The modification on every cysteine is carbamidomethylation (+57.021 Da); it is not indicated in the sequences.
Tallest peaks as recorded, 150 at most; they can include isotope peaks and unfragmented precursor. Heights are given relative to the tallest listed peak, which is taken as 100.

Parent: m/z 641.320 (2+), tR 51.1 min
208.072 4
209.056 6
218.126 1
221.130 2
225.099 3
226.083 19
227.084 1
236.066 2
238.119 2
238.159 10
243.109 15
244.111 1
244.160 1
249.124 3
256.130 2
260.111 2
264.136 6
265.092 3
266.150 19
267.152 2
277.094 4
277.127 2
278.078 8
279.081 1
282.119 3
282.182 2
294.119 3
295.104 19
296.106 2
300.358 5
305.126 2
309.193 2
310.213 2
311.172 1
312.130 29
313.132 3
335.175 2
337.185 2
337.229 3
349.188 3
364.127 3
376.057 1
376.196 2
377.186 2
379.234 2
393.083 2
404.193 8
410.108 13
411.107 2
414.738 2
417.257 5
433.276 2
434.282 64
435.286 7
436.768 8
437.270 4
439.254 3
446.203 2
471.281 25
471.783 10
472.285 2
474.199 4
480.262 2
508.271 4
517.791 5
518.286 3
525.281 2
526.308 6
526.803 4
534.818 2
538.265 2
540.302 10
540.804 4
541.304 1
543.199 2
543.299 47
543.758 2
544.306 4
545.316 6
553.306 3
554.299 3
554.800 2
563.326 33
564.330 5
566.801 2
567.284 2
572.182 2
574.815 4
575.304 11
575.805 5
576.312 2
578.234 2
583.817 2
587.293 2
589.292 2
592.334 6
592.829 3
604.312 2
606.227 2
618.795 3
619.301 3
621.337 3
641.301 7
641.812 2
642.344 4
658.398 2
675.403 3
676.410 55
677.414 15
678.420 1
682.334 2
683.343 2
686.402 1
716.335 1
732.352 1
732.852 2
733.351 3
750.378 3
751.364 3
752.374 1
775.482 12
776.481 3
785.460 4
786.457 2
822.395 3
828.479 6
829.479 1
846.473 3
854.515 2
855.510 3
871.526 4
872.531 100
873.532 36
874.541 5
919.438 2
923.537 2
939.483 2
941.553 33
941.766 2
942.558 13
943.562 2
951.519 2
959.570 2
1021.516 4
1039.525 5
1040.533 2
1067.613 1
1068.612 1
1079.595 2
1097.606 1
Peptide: NQS(ph)PVLEPVGR(+6)
Probability: 0.99
Modifications: phosphorylation on S3 and a heavy SILAC label on R11 | Theoretical neutral mass: 1280.6221 Da | Backbone bonds with an ion: 8 of 10 | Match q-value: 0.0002 | Source protein: Ribosomal protein S6 kinase alpha-3 (RPS6KA3, P51812) | Location: 713-723 | Neutral mass: 1280.625 Da | Order not shown by the fragments: N1-Q2, G10-R11
Ion assignments:
b2-H2O	225.099
b2-NH3	226.083
b2-NH3 isotope	227.084
y2	238.159
b2	243.109
b2 isotope	244.111
int(PVL)	310.213
b3-H3PO4	312.130
b3-H3PO4 isotope	313.132
y3	337.229
int(S(ph)PV)	364.127
y7-H2O++	379.234
b3-NH3	393.083
b3	410.108
b3 isotope	411.107
y4-NH3	417.257
y4	434.282
y4 isotope	435.286
y8++	436.768
y8++ isotope	437.270
int(PVLE)	439.254
y9-H3PO4++	471.281
y9-H3PO4++ isotope	471.783
y9-H3PO4++ 2nd isotope	472.285
y5-H2O	545.316
y5	563.326
y5 isotope	564.330
a5	578.234
parent-H3PO4++	592.334
b5	606.227
b6-H3PO4	621.337
y6-H2O	658.398
y6	676.410
y6 isotope	677.414
y6 2nd isotope	678.420
b7-H3PO4	750.378
y7	775.482
y7 isotope	776.481
y8-H2O	854.515
y8-NH3	855.510
y8	872.531
y8 isotope	873.532
y8 2nd isotope	874.541
y9-H3PO4	941.553
y9-H3PO4 isotope	942.558
y9-H3PO4 2nd isotope	943.562
y9-H2O	1021.516
y9	1039.525
y9 isotope	1040.533

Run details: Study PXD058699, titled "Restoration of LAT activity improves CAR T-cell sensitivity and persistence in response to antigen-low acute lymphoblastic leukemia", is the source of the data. Source species: Homo sapiens. Recorded for this sample: strain: Jurkat (CD22BBz CAR clone) co-incubated with NALM6; material: cells; time: 15 min co-incubation; extract: phosphopeptides (TiO2 and Fe-NTA enrichment); fraction: high pH fraction 6. Protease used: trypsin. Spectra were recorded on Q Exactive HF-X using HCD fragmentation.